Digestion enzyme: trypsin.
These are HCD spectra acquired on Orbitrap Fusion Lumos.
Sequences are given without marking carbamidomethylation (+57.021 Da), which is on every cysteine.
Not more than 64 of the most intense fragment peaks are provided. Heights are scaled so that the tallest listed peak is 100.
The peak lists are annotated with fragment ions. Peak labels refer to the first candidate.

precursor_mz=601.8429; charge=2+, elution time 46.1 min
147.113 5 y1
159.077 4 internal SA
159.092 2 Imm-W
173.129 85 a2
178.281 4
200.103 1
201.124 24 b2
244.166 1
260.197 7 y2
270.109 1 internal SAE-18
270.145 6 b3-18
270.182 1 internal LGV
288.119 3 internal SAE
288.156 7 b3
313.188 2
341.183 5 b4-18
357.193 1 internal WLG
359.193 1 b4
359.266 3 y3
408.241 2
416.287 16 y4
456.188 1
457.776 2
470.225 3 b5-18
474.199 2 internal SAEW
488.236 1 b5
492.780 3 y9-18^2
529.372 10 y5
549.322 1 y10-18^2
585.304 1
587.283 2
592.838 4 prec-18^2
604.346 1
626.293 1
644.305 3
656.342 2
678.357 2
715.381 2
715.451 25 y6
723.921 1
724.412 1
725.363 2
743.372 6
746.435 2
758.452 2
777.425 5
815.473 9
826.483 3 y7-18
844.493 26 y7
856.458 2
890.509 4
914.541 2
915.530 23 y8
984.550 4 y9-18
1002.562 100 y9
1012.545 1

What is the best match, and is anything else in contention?
SLSAEWLGVLK (very high)

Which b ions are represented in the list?
b2, b3, b4 and b5.

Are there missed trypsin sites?
No, none.